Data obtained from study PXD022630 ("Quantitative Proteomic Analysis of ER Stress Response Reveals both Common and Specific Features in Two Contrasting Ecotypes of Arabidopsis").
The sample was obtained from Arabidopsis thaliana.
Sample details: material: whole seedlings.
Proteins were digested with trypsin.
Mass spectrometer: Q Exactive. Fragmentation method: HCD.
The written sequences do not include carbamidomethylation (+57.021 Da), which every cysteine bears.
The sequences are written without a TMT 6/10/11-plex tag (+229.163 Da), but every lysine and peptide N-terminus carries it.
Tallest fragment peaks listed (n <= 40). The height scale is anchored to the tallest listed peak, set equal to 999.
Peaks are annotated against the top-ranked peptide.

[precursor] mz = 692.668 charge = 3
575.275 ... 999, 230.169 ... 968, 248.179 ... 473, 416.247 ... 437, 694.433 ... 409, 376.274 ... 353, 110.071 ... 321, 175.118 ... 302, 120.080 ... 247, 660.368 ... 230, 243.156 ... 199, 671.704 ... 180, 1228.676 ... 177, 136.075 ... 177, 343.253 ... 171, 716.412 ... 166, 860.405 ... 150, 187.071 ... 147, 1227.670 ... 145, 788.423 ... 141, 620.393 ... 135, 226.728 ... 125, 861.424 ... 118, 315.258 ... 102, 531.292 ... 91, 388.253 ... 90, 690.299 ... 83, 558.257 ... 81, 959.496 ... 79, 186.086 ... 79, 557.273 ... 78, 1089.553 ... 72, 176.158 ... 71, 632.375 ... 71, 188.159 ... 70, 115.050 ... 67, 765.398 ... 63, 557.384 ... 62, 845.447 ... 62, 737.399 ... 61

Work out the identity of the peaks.
  175.118 y(1)
  575.275 y(5)
  690.299 y(6)
  860.405 y(8)
  416.247 b(1)
  660.368 b(3)
  788.423 b(4)
  845.447 b(5)
  959.496 b(7)
  388.253 a(1)
  632.375 a(3)
  120.080 imm F
  230.169 intact tag

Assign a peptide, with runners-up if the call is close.
* WPFQGGGEQGLDPSSER (99%)

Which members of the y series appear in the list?
y1, y5, y6 and y8.

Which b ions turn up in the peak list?
b1, b3, b4, b5 and b7.

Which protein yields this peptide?
Clp protease adapter protein ClpF, chloroplastic (CLPF, Q67Y99), residues 70 to 86; it is shared, with other genes numbering 5.

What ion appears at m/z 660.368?
At m/z 660.368 the ion is b(3), which denotes the first 3 residues (WPF), charge 1+.